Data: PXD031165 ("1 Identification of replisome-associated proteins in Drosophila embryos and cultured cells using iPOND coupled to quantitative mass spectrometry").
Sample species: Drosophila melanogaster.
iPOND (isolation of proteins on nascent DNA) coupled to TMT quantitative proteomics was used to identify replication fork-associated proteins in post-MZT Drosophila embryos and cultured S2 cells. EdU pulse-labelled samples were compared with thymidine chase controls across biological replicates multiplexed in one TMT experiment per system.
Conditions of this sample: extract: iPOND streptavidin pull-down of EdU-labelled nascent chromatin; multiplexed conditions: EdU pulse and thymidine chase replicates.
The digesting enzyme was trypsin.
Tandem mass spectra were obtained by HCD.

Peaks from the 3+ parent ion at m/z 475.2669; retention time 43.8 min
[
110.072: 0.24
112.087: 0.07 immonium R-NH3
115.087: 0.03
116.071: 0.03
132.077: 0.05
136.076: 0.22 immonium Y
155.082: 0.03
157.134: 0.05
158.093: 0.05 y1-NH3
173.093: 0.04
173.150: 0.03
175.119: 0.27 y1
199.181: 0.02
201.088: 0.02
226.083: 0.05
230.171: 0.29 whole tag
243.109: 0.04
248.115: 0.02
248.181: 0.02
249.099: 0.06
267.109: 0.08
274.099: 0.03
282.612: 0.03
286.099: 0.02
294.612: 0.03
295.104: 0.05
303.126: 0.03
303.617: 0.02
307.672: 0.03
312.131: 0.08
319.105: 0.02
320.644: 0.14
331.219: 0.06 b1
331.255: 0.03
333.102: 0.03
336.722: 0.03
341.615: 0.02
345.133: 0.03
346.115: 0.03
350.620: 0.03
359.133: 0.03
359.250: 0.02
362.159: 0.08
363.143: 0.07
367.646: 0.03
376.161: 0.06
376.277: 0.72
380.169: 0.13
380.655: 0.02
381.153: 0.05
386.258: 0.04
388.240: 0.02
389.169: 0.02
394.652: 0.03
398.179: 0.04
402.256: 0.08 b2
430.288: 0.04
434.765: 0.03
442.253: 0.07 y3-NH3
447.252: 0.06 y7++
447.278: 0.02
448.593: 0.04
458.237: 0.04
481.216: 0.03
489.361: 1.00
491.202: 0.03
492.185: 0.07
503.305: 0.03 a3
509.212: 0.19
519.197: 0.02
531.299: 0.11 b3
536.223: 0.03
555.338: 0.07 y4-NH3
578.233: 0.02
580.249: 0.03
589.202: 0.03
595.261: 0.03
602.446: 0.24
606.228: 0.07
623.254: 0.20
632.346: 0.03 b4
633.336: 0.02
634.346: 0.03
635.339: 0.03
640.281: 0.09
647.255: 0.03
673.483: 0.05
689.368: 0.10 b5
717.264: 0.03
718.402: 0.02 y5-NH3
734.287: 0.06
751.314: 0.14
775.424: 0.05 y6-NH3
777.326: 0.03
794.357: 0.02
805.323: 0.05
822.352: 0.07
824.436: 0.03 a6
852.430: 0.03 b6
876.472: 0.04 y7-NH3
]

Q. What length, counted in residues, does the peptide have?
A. Number of residues: 10.

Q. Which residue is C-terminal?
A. R (arginine).

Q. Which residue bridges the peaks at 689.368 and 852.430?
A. Gap 163.062: tyrosine (Y), residue mass 163.063.

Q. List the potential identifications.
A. {"[+229.1629]-TAETGYIQRR": "85%", "[+229.1629]-TAETGYLQRR": "15%"}
Mass alone cannot separate the I and L versions.

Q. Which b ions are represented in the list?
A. b1, b2, b3, b4, b5 and b6.